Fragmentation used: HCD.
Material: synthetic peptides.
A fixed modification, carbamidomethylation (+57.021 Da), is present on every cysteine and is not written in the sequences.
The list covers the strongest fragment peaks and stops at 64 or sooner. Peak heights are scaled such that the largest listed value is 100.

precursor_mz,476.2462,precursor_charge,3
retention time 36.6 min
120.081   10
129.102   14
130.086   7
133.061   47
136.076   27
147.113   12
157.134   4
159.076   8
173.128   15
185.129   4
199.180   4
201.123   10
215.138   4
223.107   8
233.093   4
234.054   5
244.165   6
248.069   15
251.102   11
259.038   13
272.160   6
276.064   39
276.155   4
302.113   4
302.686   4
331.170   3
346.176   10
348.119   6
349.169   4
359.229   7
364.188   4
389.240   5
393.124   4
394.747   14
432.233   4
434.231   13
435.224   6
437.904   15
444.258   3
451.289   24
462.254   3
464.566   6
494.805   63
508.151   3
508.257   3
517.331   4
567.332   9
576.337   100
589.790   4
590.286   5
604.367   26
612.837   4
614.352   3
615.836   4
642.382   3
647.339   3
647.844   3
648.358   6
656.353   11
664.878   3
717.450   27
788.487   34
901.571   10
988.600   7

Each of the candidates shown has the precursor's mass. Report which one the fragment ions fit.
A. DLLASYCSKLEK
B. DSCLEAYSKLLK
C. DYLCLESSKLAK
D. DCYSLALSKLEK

Candidate D.

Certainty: 99%
Peak annotations:
576.337 y10++
494.805 y9++
276.064 b2
788.487 y7
717.450 y6
136.076 immonium Y
604.367 y5
451.289 y8++
173.128 internal-SL-CO
437.904 y11+++
248.069 a2
129.102 y1-H2O
394.747 y7++
147.113 y1
656.353 y11++
251.102 internal-YS
901.571 y8
201.123 internal-SL
346.176 internal-YSL-H2O
567.332 y10-H2O++
223.107 internal-YS-CO
988.600 y9
359.229 y6++
130.086 y1-NH3
435.224 internal-YSLA
272.160 internal-SLA
389.240 y3
364.188 internal-YSL
185.129 internal-LA
302.686 y5++
517.331 y4
157.134 internal-LA-CO
276.155 y2
233.093 internal-YS-H2O
647.844 y11-NH3++
508.151 b4-H2O